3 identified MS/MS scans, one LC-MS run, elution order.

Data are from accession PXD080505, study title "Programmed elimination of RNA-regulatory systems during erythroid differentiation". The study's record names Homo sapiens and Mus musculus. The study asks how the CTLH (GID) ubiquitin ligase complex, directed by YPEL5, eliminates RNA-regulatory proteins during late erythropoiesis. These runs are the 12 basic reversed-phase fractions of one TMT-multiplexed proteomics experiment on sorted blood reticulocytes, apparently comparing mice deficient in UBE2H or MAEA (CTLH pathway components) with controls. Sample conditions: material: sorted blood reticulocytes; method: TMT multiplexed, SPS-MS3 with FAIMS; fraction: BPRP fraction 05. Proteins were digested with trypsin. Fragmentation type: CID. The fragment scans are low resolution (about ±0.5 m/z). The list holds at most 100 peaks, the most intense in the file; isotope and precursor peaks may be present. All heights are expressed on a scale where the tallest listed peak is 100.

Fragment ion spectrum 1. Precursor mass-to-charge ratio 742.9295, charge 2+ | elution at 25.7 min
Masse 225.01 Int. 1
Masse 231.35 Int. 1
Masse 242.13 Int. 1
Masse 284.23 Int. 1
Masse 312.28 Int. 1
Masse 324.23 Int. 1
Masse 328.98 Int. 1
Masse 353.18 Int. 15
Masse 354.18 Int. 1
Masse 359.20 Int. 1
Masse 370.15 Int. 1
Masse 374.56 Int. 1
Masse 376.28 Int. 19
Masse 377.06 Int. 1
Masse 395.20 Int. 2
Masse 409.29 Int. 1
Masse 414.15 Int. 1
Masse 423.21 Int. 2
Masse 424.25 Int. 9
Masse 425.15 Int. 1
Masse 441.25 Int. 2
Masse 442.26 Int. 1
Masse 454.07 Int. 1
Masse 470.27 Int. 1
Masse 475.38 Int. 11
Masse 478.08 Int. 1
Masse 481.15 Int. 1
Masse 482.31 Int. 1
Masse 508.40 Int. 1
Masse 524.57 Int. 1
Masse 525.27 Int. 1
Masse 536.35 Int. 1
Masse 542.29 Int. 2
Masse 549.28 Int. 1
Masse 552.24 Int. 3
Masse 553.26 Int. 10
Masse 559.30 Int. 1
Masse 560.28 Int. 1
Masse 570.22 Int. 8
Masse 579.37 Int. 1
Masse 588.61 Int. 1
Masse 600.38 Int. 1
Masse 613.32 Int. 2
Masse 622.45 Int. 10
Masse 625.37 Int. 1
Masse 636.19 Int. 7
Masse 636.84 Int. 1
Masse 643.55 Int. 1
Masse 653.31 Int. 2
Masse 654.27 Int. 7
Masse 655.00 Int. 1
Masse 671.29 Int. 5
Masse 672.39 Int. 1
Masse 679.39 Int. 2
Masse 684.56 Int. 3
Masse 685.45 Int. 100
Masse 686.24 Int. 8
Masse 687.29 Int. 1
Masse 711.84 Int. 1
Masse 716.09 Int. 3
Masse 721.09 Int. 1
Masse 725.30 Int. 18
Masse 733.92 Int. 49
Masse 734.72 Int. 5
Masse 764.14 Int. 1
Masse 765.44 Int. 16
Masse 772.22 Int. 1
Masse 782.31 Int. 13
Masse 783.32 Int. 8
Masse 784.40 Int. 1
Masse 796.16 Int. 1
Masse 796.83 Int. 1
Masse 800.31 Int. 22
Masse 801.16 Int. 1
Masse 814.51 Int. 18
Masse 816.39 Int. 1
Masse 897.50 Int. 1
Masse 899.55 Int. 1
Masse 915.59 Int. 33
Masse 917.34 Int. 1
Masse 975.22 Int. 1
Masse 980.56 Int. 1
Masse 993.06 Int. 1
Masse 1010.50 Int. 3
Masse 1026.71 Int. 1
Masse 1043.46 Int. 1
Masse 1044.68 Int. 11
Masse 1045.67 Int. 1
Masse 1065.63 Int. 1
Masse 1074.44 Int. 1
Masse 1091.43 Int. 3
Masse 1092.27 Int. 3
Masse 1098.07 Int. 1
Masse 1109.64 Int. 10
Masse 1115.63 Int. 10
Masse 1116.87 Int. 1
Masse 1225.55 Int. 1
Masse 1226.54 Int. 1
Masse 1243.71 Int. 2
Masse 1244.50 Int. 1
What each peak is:
b3-17	353.18
b3-17 13C	354.18
y1	376.28
b4-18	423.21
b4-17	424.25
b4-17 13C	425.15
b4	441.25
y2	475.38
b5-18	552.24
b5-17	553.26
b5	570.22
y9^2+	622.45
b6-18	653.31
b6-17	654.27
b6	671.29
b6 13C	672.39
y10^2+	679.39
y4	685.45
precursor-18^2+	733.92
b7-18	782.31
b7	800.31
b7 13C	801.16
y5	814.51
y6	915.59
b9	1010.50
y7	1044.68
y7 13C	1045.67
b10-18	1091.43
b10	1109.64
y8	1115.63
y9	1243.71
Sequence: QLQAETEPIVK(tmt)
ID confidence: secure, 99%
Competing matches: none in contention
Elemental formula: C63[13C]4H114N15[15N]O21; Protein's organism: Homo sapiens; Stretches of unproven order: P8-I9

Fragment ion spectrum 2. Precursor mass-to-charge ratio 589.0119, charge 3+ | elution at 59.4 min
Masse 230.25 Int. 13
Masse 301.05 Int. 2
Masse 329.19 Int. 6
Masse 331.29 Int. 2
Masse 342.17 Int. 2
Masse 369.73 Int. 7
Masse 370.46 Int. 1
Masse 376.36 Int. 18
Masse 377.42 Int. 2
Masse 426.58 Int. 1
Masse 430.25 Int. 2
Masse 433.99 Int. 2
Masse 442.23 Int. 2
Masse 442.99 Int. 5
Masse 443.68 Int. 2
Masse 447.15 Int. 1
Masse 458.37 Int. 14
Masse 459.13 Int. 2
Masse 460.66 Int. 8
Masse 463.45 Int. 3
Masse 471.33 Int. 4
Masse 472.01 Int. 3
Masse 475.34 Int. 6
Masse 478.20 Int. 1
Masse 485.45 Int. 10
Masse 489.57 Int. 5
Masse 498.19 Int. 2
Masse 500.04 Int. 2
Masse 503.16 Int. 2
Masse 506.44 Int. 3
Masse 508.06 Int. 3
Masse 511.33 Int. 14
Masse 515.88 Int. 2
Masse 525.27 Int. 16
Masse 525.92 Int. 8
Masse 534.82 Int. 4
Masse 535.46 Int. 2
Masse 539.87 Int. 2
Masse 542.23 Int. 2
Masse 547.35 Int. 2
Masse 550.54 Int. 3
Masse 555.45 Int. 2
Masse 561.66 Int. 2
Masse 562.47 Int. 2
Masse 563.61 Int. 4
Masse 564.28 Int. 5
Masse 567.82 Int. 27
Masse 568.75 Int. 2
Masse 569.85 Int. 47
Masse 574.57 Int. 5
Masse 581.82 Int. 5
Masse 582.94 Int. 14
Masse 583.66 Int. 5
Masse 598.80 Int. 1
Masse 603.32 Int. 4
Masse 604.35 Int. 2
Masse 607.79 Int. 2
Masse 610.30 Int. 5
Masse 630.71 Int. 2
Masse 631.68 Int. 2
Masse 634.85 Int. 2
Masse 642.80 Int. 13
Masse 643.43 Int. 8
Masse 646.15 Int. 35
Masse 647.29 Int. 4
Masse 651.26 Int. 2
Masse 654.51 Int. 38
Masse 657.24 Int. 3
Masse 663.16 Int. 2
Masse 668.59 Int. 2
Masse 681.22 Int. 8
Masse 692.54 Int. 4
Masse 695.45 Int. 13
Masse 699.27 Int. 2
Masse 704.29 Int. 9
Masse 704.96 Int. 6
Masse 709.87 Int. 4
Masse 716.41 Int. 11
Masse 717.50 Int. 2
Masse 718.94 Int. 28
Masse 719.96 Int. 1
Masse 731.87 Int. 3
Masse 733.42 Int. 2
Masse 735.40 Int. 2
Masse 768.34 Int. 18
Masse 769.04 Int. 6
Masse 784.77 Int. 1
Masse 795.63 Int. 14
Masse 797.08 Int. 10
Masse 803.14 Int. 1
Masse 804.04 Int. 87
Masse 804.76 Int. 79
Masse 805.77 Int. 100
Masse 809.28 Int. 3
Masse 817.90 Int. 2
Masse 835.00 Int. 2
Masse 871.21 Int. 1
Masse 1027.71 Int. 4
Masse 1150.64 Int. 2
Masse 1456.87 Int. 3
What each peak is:
y1	376.36
y1 13C	377.42
b2	458.37
y2	475.34
b3-18	511.33
b7^2+	525.27
y3	603.32
y3 13C	604.35
b9^2+	646.15
y9^2+	654.51
b10^2+	695.45
y4	716.41
y4 13C	717.50
y10^2+	718.94
Sequence: (tmt)-VEAQLQELQVK(tmt) + a sodium ion in place of a proton (+21.982 Da) (site open)
ID confidence: probable, 90%
Competing matches: none in contention

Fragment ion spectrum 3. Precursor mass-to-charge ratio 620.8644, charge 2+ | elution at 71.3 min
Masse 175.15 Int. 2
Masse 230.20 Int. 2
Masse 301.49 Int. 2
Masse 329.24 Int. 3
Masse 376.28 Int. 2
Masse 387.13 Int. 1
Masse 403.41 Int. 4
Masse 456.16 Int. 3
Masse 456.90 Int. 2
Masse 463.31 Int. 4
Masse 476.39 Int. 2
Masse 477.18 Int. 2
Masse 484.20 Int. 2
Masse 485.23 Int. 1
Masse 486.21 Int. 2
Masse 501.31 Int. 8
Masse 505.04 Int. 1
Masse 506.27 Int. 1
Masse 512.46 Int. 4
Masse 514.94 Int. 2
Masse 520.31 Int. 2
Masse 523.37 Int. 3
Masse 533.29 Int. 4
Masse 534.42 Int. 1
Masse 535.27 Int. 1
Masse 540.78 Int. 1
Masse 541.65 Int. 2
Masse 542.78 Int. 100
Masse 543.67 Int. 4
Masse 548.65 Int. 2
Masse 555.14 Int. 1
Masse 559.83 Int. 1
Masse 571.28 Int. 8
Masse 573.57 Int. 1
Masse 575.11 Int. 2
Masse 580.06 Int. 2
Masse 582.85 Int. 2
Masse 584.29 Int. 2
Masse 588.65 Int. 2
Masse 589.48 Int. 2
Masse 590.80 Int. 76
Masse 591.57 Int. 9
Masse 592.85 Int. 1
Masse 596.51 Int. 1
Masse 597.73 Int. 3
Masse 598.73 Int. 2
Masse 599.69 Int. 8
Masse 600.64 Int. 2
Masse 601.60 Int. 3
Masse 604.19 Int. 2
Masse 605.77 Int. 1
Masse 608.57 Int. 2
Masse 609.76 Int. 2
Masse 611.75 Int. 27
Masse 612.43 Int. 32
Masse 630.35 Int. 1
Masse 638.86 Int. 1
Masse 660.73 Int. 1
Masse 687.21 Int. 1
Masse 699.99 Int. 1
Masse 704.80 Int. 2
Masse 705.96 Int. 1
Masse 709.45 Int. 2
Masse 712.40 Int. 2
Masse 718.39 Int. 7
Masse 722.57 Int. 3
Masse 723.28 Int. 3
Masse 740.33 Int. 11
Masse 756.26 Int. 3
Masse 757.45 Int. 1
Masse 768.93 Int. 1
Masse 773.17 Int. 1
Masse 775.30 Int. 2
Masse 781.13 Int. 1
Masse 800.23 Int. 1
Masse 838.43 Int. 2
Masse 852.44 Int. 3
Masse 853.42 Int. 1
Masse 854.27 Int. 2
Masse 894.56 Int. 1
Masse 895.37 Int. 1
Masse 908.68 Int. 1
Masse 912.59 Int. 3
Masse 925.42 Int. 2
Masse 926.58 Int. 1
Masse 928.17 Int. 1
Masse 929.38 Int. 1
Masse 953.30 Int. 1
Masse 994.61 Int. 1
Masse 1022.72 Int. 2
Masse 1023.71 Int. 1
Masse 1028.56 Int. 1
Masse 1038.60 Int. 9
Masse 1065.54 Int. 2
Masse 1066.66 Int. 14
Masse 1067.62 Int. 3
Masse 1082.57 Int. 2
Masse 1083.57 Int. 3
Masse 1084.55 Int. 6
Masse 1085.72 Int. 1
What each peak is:
b1	329.24
y7^2+	456.90
b2	476.39
y4	501.31
b3-18	571.28
precursor-18^2+	611.75
b4-18	722.57
b4	740.33
y7	912.59
a7	1038.60
b7	1066.66
b7 13C	1067.62
Sequence: (tmt)-VFLENVIR and a sodium ion in place of a proton (+21.982 Da), position not fixed by the fragments
ID confidence: probable, 90%
Competing matches: none in contention